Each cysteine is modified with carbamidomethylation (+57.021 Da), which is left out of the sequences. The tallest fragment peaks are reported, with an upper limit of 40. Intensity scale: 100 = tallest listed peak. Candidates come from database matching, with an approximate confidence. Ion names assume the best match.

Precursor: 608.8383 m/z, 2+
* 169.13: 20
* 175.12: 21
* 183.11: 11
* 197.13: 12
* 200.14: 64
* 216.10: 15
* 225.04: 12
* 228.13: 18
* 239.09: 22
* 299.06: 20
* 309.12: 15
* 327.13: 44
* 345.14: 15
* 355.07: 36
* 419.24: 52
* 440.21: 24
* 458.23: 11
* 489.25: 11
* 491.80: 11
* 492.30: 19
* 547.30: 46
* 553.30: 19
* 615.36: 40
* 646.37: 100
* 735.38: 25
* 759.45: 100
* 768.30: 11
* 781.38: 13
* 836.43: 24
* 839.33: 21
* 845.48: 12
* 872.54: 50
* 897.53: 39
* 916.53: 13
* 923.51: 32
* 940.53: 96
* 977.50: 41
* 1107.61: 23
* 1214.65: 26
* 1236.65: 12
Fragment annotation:
m/z 175.12: y1
m/z 419.24: y3
m/z 547.30: y4
m/z 646.37: y5
m/z 759.45: y6
m/z 872.54: y7
m/z 345.14: b3
m/z 458.23: b4
m/z 327.13: b3-H2O
m/z 440.21: b4-H2O
m/z 553.30: b5-H2O
m/z 200.14: internal VQ-CO
m/z 216.10: internal SQ
m/z 228.13: internal VQ
Peptide: ESQLLVQPFR, probability 99%
PTMs: none | Precursor error: +0.7 ppm | Share of listed intensity explained: 48% | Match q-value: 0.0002 | Observed mass: 1215.662 Da

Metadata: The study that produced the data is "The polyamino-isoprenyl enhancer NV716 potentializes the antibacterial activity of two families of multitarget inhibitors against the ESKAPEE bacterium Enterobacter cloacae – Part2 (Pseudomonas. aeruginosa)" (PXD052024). Taxonomy: Pseudomonas aeruginosa BWHPSA046. Sample details: strain: PAO1; material: total cell lysate; extract: streptavidin enrichment of desthiobiotin-clicked proteins. Proteins were cut into peptides with trypsin. Source instrument: Q Exactive Plus. Where isotope peaks gave a fragment's charge, it was converted to its singly charged m/z.